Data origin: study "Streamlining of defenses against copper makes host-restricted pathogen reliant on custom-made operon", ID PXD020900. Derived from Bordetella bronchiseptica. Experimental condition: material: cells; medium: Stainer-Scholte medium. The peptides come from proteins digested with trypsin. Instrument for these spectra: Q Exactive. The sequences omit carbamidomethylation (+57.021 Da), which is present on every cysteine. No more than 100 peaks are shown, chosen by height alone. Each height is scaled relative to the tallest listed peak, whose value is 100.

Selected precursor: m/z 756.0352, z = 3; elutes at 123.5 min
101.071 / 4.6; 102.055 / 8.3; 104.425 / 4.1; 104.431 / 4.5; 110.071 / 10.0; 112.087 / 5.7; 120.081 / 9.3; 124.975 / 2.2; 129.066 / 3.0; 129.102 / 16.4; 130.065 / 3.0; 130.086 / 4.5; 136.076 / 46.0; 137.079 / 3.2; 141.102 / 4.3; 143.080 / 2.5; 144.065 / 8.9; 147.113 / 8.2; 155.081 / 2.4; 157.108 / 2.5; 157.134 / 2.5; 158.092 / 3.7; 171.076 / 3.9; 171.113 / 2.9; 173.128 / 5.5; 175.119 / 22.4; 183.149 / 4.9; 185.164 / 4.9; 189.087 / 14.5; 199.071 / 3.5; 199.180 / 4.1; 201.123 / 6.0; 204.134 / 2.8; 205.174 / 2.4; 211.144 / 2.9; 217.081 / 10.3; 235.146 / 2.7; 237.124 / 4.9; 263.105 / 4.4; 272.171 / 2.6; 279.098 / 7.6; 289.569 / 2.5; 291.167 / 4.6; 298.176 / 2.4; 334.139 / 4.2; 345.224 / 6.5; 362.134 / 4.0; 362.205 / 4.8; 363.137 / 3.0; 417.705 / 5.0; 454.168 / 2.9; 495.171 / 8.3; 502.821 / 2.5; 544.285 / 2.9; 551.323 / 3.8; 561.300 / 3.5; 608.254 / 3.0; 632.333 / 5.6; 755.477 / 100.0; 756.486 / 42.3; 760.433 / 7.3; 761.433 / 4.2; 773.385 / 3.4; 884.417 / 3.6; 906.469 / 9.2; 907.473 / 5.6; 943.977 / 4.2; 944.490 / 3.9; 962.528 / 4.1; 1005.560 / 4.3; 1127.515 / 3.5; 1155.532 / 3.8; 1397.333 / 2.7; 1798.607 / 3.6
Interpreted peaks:
Imm-Q: 101.07
Imm-E: 102.06
Imm-R-17: 112.09
Imm-Y: 136.08
Imm-Y iso1: 137.08
y1-18: 157.11
y1-17: 158.09
y1: 175.12
a2: 189.09
b2-18: 199.07
b2: 217.08
y3: 345.22
b3-18: 362.13
b4: 495.17
y5: 561.30
b5: 608.25
y6: 632.33
y7: 760.43
y7 iso1: 761.43
y14^2: 773.39
y17^2: 943.98
Best candidate: DTYDLIAERGEQDKASEIGR
Probability: 99%
Precursor mass error: -1.6 ppm | Share of listed intensity explained: 32% | Cleavages seen: 10 of 19 | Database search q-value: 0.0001 | Protein: Metallo-beta-lactamase domain protein (L490_0647, A0ABR4RNL4) | Protein positions: 101-120 | Organism: Bordetella bronchiseptica | Neutral mass: 2265.084 Da